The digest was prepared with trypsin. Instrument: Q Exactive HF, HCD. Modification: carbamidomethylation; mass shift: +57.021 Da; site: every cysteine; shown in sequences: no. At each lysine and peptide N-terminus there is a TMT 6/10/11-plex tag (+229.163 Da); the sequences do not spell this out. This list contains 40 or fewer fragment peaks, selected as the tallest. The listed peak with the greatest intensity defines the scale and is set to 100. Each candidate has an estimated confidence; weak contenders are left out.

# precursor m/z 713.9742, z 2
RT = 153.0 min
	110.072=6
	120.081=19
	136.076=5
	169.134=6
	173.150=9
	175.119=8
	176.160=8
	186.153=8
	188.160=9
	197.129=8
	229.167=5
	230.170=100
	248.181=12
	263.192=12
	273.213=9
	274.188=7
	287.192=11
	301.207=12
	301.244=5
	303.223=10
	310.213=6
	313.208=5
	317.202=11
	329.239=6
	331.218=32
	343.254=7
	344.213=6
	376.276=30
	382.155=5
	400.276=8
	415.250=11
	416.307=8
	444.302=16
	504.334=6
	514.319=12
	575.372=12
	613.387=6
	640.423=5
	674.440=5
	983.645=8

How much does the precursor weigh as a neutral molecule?
Evaluating 2 × (m/z − 1.00728) gives 1425.934 Da.

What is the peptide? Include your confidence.
1) TLPVLVAQK (prob. 0.99)

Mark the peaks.
230.170: whole tag | 303.223: a1+ | 310.213: int. LPV | 331.218: b1+ | 376.276: y1+ | 416.307: a2+ | 444.302: b2+ | 504.334: y2+ | 575.372: y3+ | 640.423: b4+ | 674.440: y4+ | 983.645: y7+

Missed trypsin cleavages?
No site was missed.

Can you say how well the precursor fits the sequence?
We calculate m/z 713.9735, so the error is +1.0 ppm.

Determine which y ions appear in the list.
y1, y2, y3, y4 and y7.

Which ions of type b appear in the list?
b1, b2 and b4.